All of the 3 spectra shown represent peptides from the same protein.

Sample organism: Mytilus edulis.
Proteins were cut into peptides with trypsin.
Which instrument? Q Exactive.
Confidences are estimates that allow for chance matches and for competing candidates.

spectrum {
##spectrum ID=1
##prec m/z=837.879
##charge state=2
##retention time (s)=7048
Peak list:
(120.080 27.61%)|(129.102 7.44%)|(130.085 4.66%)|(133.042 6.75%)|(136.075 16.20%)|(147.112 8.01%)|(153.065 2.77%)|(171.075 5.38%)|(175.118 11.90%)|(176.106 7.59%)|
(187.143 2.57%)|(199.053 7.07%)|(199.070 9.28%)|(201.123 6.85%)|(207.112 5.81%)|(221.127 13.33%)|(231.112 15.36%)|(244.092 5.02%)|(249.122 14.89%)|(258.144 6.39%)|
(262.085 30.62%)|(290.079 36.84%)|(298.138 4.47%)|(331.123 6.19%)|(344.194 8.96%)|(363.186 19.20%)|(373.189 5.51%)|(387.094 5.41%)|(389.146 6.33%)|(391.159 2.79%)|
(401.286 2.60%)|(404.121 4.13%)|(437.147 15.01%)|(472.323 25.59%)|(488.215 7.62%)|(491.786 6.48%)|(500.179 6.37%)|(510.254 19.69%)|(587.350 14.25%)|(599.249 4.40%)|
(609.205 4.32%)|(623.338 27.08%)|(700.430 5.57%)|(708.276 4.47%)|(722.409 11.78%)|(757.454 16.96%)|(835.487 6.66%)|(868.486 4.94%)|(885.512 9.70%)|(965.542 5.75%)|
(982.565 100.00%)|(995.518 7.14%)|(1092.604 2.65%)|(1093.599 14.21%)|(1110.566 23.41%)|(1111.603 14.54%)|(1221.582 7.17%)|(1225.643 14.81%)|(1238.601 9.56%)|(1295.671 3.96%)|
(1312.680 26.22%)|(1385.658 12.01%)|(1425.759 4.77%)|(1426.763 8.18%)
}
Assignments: 120.080: imm(F); 129.102: y1-H2O; 130.085: y1-NH3; 133.042: a1; 147.112: y1; 258.144: y2-H2O; 262.085: a2; 290.079: b2; 363.186: y3; 373.189: int C[Carbamidomethyl]LV; 389.146: int DC[Carbamidomethyl]L; 391.159: int FQD; 404.121: int QDC[Carbamidomethyl]; 437.147: b3; 488.215: int DC[Carbamidomethyl]LV; 510.254: y4; 623.338: y5; 722.409: y6; 835.487: y7; 995.518: y8; 1221.582: y10-NH3; 1238.601: y10
Leading candidate: C[Carbamidomethyl]EFQDC[Carbamidomethyl]LVLFSEK
Match confidence: very high, 99%
Close rivals: none close

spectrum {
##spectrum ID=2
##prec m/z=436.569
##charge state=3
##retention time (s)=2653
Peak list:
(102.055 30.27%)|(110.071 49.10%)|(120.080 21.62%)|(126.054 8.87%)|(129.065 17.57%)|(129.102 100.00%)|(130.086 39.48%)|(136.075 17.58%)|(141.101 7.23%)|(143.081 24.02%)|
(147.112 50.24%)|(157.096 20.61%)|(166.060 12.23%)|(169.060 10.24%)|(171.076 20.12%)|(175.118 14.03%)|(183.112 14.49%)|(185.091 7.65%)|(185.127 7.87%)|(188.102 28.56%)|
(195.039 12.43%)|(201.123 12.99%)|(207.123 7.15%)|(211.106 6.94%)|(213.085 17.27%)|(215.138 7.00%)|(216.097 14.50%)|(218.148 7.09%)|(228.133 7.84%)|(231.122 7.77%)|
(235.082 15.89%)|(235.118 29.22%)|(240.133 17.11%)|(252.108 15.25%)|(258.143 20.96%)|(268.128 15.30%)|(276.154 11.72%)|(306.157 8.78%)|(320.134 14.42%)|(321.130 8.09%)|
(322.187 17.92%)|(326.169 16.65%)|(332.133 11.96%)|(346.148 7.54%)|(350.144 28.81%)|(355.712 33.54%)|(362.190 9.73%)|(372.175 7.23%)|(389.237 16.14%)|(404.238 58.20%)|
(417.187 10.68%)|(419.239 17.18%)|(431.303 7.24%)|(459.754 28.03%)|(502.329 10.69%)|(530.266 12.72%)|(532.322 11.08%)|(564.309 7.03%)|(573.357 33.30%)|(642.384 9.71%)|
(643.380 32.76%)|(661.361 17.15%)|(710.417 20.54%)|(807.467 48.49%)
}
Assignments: 102.055: imm(E); 110.071: imm(H); 129.102: y1-H2O; 130.086: y1-NH3; 147.112: y1; 188.102: a2; 216.097: b2; 258.143: y2-H2O; 276.154: y2; 322.187: int HAI; 326.169: int VEP; 355.712: y6 2+; 389.237: y3; 404.238: y7 2+; 419.239: int PHAI; 459.754: y8-H2O 2+; 532.322: int PHAIL; 573.357: y5; 661.361: int PHAILE; 710.417: y6; 807.467: y7
Leading candidate: NTGVEPHAILEK
Match confidence: very high, 99%
Close rivals: none close

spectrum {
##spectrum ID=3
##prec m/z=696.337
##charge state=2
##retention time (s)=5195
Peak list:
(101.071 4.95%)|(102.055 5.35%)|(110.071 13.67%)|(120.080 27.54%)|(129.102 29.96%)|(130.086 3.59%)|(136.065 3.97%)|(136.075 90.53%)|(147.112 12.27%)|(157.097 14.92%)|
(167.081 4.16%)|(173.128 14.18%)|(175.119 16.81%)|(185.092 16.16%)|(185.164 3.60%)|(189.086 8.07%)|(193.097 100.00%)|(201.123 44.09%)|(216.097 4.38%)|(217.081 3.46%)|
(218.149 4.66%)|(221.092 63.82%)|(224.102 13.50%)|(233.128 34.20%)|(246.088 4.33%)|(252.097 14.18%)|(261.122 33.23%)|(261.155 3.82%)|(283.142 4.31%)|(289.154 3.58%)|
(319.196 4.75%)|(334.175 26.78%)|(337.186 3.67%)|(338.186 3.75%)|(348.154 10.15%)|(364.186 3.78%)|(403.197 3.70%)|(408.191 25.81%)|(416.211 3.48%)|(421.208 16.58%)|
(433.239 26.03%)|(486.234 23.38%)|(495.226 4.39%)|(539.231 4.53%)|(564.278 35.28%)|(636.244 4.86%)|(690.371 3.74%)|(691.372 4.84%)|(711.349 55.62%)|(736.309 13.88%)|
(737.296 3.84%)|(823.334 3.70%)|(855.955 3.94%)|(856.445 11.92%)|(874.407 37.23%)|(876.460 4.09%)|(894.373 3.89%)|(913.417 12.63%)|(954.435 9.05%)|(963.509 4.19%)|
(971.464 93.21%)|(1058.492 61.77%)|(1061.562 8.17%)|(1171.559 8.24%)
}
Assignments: 120.080: imm(F); 129.102: y1-H2O; 130.086: y1-NH3; 136.075: imm(Y); 147.112: y1; 157.097: int SP-CO; 167.081: int SP-H2O; 185.092: int SP; 193.097: a2; 201.123: y2-NH3; 216.097: int NT; 218.149: y2; 221.092: b2; 233.128: int PY-CO; 246.088: int MN; 261.122: int PY; 319.196: y3; 334.175: b3; 348.154: int SPY; 364.186: int YIS; 403.197: b4-H2O; 408.191: int PYF; 416.211: y4-NH3; 421.208: b4; 433.239: y4; 486.234: y8 2+; 539.231: int PYFM; 564.278: y5; 711.349: y6; 874.407: y7; 954.435: y8-NH3; 971.464: y8; 1058.492: y9
Leading candidate: GYISPYFMNTAK
Match confidence: very high, 99%
Close rivals: none close

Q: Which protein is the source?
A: Heat shock protein 60 (MEDL_10529, A0A8S3QF81).

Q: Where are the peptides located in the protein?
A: GYISPYFMNTAK (245-256), CEFQDCLVLFSEK (260-272), NTGVEPHAILEK (505-516).

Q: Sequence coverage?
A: 6% coverage, from 37 of 602 residues.